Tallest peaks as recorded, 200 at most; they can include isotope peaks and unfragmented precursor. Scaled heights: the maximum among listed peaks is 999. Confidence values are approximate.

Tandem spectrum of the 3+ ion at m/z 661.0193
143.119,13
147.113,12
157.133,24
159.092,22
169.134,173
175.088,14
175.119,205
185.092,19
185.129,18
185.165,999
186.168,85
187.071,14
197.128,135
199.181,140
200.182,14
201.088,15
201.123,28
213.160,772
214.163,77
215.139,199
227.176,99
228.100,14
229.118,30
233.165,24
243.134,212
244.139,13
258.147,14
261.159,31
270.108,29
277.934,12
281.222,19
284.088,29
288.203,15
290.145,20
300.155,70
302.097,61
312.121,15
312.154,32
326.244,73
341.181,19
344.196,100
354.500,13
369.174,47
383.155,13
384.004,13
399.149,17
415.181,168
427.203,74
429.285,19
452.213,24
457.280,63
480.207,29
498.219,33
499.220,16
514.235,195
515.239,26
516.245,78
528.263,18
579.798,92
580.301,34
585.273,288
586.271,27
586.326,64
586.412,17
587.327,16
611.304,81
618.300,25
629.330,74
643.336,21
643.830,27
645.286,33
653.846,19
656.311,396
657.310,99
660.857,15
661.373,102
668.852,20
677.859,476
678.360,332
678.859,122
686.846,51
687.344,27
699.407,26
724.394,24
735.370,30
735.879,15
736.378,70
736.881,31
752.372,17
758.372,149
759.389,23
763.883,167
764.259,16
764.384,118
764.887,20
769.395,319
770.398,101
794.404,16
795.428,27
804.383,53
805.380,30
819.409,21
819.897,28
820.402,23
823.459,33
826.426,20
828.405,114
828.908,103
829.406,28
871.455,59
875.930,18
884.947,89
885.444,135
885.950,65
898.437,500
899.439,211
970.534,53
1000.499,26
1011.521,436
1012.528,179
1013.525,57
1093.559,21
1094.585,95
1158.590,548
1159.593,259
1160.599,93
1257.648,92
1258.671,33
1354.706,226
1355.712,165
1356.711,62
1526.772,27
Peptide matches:
- VLLEGDPVFLELAASHDR - 99%
Modified residues: none
Molecular formula: C89H141N23O28
Theoretical neutral mass: 1980.0316 Da
Precursor mass error: +2.2 ppm
Share of listed intensity explained: 86%
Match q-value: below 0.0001
Protein match: Peptidase M24 (Pden_3436, A1B7L3)
Residues: 240-257
Identified fragments: [(175.119, "y1"), (290.145, "y2"), (427.203, "y3"), (514.235, "y4"), (585.273, "y5"), (656.311, "y6"), (769.395, "y7"), (898.437, "y8"), (1011.521, "y9"), (1158.590, "y10"), (579.798, "y10++"), (1257.648, "y11"), (629.330, "y11++"), (1354.706, "y12"), (677.859, "y12++"), (735.370, "y13++"), (1526.772, "y14"), (763.883, "y14++"), (828.405, "y15++"), (884.947, "y16++"), (213.160, "b2"), (326.244, "b3"), (724.394, "b7"), (823.459, "b8"), (752.372, "y7-NH3"), (668.852, "y12-H2O++"), (819.897, "y15-NH3++"), (185.165, "a2"), (157.133, "LA-CO internal"), (169.134, "PV-CO internal"), (185.129, "LA internal"), (187.071, "EG internal"), (197.128, "PV internal"), (199.181, "LL-CO internal"), (215.139, "LE-CO internal"), (227.176, "LL internal"), (233.165, "FL-CO internal"), (243.134, "LE internal"), (261.159, "FL internal"), (270.108, "GDP internal"), (284.088, "EGD-H2O internal"), (300.155, "LEG internal"), (302.097, "EGD internal"), (312.154, "DPV internal"), (344.196, "PVF internal"), (369.174, "GDPV internal"), (399.149, "EGDP internal"), (415.181, "LEGD internal"), (457.280, "PVFL internal"), (586.326, "PVFLE internal"), (699.407, "PVFLEL internal"), (186.168, "a2 M+1"), (200.182, "LL-CO internal M+1"), (214.163, "b2 M+1"), (244.139, "LE internal M+1"), (515.239, "y4 M+1"), (580.301, "y10++ M+1"), (587.327, "PVFLE internal M+1"), (657.310, "y6 M+1"), (678.360, "y12++ M+1"), (678.859, "y12++ M+2"), (764.384, "y14++ M+1"), (764.887, "y14++ M+2"), (770.398, "y7 M+1"), (820.402, "y15-NH3++ M+1"), (828.908, "y15++ M+1"), (829.406, "y15++ M+2"), (885.444, "y16++ M+1"), (885.950, "y16++ M+2"), (899.439, "y8 M+1"), (1012.528, "y9 M+1"), (1013.525, "y9 M+2"), (1159.593, "y10 M+1"), (1160.599, "y10 M+2"), (1355.712, "y12 M+1"), (1356.711, "y12 M+2")]

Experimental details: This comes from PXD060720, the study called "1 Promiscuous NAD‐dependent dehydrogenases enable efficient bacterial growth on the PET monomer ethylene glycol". The sample was taken from Paracoccus denitrificans SD1. The sample: material: cells. Protease for the digest: trypsin. The spectra come from Orbitrap Exploris 480, and fragmentation was by HCD.